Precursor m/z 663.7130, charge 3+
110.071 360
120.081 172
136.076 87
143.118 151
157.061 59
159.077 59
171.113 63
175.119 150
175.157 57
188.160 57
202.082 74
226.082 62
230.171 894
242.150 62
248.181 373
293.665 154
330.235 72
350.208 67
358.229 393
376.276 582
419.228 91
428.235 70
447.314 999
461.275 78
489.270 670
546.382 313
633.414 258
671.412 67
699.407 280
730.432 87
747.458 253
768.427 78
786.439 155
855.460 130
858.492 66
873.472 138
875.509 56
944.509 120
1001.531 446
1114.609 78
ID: (+229.16)-QMPLSSAGLQNSVAK(+229.16) 0.99
PTMs: a TMT 6/10/11-plex tag on the N-terminus and a TMT 6/10/11-plex tag on K15
Molecular formula: C80[13C]8H151N21[15N]2O26S
Theoretical neutral mass: 1988.1130 Da
Precursor error: +2.1 ppm
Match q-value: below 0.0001
Measured neutral mass: 1988.117 Da
Stretches of unproven order: P3-L4
Identified fragments: internal GL-CO (143.118), internal SA (159.077), internal GL (171.113), internal NS (202.082), cleaved tag (230.171), internal LQ (242.150), a1 (330.235), b1 (358.229), y1 (376.276), y2 (447.314), a2 (461.275), b2 (489.270), y3 (546.382), y4 (633.414), a4 (671.412), b4 (699.407), y5-NH3 (730.432), y5 (747.458), b5-H2O (768.427), b5 (786.439), b6-H2O (855.460), y6-NH3 (858.492), b6 (873.472), y6 (875.509), b7 (944.509), b8 (1001.531), b9 (1114.609)

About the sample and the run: The sample was taken from Homo sapiens. The sample: strain: HUDEP2; material: cells; mixed conditions: wild type and HBB knockout. Protease used: trypsin. MS/MS on LTQ Orbitrap, fragmentation by HCD.